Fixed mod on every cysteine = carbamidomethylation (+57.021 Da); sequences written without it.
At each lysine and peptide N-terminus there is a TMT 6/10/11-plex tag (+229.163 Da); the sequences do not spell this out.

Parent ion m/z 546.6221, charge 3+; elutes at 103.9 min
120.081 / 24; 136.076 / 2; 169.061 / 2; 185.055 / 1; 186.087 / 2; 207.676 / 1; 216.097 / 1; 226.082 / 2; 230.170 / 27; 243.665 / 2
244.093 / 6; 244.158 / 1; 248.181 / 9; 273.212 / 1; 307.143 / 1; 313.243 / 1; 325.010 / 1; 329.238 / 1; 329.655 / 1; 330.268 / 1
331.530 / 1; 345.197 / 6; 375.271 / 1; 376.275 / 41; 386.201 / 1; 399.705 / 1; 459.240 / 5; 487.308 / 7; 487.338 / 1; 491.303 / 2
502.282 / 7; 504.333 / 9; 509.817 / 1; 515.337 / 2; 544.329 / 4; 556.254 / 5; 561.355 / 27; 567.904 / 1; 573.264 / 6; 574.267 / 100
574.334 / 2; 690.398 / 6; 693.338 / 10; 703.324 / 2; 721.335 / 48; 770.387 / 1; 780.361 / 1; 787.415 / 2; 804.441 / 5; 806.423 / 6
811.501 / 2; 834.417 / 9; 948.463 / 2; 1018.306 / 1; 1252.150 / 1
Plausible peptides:
1. DNDFINEGQK [50%]
2. DNDFLNEGQK [50%]
Precursor neutral mass: 1636.844 Da
Peak labels, assuming the first:
120.081 / 24 = imm(F); 136.076 / 2 = ?; 169.061 / 2 = ?; 185.055 / 1 = ?; 186.087 / 2 = GQ internal; 207.676 / 1 = ?; 216.097 / 1 = NE-CO internal; 226.082 / 2 = NE-H2O internal; 230.170 / 27 = cleaved tag; 243.665 / 2 = ?
244.093 / 6 = NE internal; 244.158 / 1 = y2-NH3++; 248.181 / 9 = ?; 273.212 / 1 = ?; 307.143 / 1 = ?; 313.243 / 1 = ?; 325.010 / 1 = ?; 329.238 / 1 = ?; 329.655 / 1 = ?; 330.268 / 1 = ?
331.530 / 1 = ?; 345.197 / 6 = b1; 375.271 / 1 = ?; 376.275 / 41 = y1; 386.201 / 1 = ?; 399.705 / 1 = ?; 459.240 / 5 = b2; 487.308 / 7 = y2-NH3; 487.338 / 1 = ?; 491.303 / 2 = ?
502.282 / 7 = ?; 504.333 / 9 = y2; 509.817 / 1 = ?; 515.337 / 2 = ?; 544.329 / 4 = y3-NH3; 556.254 / 5 = b3-H2O; 561.355 / 27 = y3; 567.904 / 1 = ?; 573.264 / 6 = ?; 574.267 / 100 = b3
574.334 / 2 = ?; 690.398 / 6 = y4; 693.338 / 10 = a4; 703.324 / 2 = b4-H2O; 721.335 / 48 = b4; 770.387 / 1 = ?; 780.361 / 1 = ?; 787.415 / 2 = y5-NH3; 804.441 / 5 = y5; 806.423 / 6 = a5
811.501 / 2 = ?; 834.417 / 9 = b5; 948.463 / 2 = b6; 1018.306 / 1 = ?; 1252.150 / 1 = ?

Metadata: Derived from Homo sapiens. Recorded for this sample: material: lung tissue; clinical group: never-smoker lung adenocarcinoma without EGFR or ALK alteration; extract: tryptic peptides, high-pH reversed-phase fraction, global proteome; fraction: 12. The sample was digested using trypsin. The instrument in this experiment was Q Exactive; ions were fragmented by HCD.